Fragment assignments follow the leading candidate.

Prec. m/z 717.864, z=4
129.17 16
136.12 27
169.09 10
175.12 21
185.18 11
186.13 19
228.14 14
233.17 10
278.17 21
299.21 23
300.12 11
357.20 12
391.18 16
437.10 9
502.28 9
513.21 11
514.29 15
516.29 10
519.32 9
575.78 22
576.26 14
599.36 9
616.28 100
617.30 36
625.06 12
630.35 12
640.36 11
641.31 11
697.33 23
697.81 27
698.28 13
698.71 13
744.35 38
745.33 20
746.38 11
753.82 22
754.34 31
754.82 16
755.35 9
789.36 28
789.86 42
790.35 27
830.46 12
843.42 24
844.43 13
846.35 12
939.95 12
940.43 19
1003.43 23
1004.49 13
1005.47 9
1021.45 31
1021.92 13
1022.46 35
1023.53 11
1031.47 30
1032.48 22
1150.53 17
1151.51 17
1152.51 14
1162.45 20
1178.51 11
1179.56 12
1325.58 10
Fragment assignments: 175.12 (y(1) +R); 744.35 (y(7)); 843.42 (y(8) +V); 1003.43 (y(9) +C[Carbamidomethyl]); 1150.53 (y(10) +F); 575.78 (y(10)++); 640.36 (y(11)++ +E); 697.81 (y(12)++ +N); 754.34 (y(13)++ +L); 789.86 (y(14)++ +A); 846.35 (y(15)++ +L); 278.17 (b(2) +YN); 391.18 (b(3) +L); 1031.47 (b(9)); 516.29 (b(9)++); 1178.51 (b(10) +F); 519.32 (b(4) or y(5)); 616.28 (y(6) or b(5)); 136.12 (immonium Y); 745.33 (y(7) isotope); 844.43 (y(8) isotope); 1004.49 (y(9) isotope); 1032.48 (b(9) isotope)
Shortlist: {"YNLKPVSDNFLALNEFC[Carbamidomethyl]VKPASADR": "99%"}
Explained intensity: 47%
Cleavages seen: 13 of 24
Source protein: NAD kinase (nadK, Q114P4)
Protein positions: 136-160
Species: Trichodesmium erythraeum
Stretches of unproven order: Y1-N2, K4-N9, K19-D24

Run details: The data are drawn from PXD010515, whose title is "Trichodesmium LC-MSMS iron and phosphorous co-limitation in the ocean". The sample material stems from Trichodesmium erythraeum IMS101. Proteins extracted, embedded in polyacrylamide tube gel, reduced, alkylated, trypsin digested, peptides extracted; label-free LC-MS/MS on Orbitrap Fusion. Sample details: strain: IMS101. Protease: trypsin. Instrument | Orbitrap Fusion. The fragment scans are low resolution (about ±0.5 m/z).